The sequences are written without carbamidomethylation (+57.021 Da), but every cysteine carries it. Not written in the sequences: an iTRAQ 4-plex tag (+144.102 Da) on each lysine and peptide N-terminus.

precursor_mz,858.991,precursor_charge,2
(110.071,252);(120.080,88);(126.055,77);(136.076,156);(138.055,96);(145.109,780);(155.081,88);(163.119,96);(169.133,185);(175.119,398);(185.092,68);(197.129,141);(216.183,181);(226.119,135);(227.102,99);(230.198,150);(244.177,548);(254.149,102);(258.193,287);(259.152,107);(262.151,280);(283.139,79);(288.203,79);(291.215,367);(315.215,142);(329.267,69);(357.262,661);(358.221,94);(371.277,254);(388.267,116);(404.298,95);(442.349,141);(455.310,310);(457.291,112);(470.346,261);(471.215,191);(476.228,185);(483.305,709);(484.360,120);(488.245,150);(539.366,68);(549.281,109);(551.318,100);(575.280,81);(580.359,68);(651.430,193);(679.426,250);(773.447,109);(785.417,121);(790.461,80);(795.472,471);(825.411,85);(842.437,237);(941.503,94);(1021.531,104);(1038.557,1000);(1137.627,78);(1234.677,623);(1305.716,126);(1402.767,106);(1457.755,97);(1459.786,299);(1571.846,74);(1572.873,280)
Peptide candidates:
  LGPAPVPVGPLSPESR, 99%
Formula: C75[13C]3H129N20[15N]O22; Calculated mass: 1715.9692 Da; Backbone bonds with an ion: 13 of 15; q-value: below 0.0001; Taxon: Mus musculus; Observed mass: 1715.967 Da
Marked peaks:
145.109	tag ion
155.081	internal GP
169.133	internal PV-CO
175.119	y1
185.092	internal SP
197.129	internal PV
226.119	internal GPA
227.102	internal PE
230.198	a1
254.149	internal PVG
258.193	b1
262.151	y2
315.215	b2
455.310	a4
471.215	y4-NH3
483.305	b4
488.245	y4
551.318	internal PVGPLS
575.280	y5
580.359	b5
651.430	a6
679.426	b6
785.417	y7
825.411	y8-NH3
842.437	y8
941.503	y9
1021.531	y10-NH3
1038.557	y10
1137.627	y11
1234.677	y12
1305.716	y13
1402.767	y14
1459.786	y15

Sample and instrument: Sample from Mus musculus. The peptides result from digestion with trypsin. The measurements were made on Q Exactive.